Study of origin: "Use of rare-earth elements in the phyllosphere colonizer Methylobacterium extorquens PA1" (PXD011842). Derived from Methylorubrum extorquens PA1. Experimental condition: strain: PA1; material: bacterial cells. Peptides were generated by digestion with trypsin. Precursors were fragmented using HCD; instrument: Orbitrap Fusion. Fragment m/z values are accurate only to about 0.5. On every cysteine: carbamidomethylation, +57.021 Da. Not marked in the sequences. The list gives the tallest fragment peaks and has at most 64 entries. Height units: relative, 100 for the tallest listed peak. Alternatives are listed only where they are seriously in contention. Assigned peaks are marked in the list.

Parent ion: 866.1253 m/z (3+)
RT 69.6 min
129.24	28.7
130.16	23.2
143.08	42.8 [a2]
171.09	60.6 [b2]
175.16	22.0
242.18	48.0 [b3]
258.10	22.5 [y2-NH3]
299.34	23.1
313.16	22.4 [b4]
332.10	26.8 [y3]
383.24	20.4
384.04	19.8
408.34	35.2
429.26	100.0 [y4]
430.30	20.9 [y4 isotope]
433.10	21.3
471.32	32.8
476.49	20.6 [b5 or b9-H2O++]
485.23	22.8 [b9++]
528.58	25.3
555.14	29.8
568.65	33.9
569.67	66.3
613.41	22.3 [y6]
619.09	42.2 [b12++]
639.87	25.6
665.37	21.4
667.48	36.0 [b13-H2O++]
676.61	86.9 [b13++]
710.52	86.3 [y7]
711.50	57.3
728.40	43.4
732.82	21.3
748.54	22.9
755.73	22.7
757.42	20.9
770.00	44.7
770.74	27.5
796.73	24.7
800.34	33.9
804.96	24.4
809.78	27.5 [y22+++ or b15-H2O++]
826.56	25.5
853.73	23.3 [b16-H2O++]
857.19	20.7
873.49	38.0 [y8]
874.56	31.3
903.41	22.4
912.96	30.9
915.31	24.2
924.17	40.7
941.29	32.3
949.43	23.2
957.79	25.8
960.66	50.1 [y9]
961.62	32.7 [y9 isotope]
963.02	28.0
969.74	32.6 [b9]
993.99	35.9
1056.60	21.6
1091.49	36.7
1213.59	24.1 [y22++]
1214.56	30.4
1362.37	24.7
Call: AVAAYLKDHPAVDWVSYPALPGQK
Match confidence: very high
Mods: none
Calculated mass: 2595.3486 Da
Bond coverage: 12 of 23
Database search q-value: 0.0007
Order taken from the database: A1-V2, Y5-H9, P10-V12, W14-V15, A19-L20, G22-K24